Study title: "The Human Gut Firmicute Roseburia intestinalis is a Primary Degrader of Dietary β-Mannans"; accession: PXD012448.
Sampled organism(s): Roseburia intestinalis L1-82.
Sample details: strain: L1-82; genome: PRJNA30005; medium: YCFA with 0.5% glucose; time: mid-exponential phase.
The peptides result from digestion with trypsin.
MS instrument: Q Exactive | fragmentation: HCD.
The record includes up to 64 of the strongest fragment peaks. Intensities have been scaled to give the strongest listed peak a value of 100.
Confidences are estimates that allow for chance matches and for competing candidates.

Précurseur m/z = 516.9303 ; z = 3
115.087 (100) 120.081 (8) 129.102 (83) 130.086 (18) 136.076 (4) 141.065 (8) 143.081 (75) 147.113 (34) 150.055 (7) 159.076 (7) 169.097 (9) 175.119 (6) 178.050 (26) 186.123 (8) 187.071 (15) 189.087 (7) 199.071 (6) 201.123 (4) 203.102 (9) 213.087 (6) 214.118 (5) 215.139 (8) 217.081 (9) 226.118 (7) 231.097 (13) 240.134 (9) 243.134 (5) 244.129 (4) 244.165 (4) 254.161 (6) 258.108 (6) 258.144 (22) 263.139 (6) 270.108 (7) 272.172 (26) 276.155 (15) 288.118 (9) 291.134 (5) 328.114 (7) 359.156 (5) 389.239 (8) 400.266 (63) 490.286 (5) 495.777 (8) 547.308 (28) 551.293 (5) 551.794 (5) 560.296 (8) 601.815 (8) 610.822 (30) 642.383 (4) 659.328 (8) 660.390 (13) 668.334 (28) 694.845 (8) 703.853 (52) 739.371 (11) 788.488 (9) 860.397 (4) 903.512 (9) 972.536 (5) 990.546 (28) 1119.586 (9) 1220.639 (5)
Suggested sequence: AAADTESDKIGTLEK
Certainty: high
Formula: C64H109N17O27
Precursor error: +0.8 ppm
Share of listed intensity explained: 79%
Backbone bonds with an ion: 14 of 14
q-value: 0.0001
Protein match: SH3 domain protein (RIL182_01722, C7GCC0)
Position in protein: 319-333
Organism: Roseburia intestinalis
Measured neutral mass: 1547.769 Da
Residues whose order the peaks leave open: none
Peak annotations:
mz,ion
115.09,a2
129.10,y1-H2O
130.09,y1-NH3
141.07,GT-H2O internal
143.08,b2
147.11,y1
159.08,GT internal
186.12,a3
187.07,AD internal
189.09,DT-CO internal
199.07,DT-H2O internal
203.10,TE-CO internal
213.09,TE-H2O internal
214.12,b3
215.14,TL internal
217.08,DT internal
231.10,TE internal
243.13,LE internal
244.13,DK internal
258.11,AAD internal
258.14,y2-H2O
270.11,ADT-H2O internal
276.16,y2
288.12,ADT internal
359.16,AADT internal
389.24,y3
490.29,y4
495.78,y9++
547.31,y5
551.29,y10-H2O++
551.79,y10-H2O++ iso1
560.30,y10++
601.82,y11-H2O++
610.82,y11++
642.38,y6-H2O
659.33,y12-H2O++
660.39,y6
668.33,y12++
694.85,y13-H2O++
703.85,y13++
739.37,y14++
788.49,y7
903.51,y8
972.54,y9-H2O
990.55,y9
1119.59,y10
1220.64,y11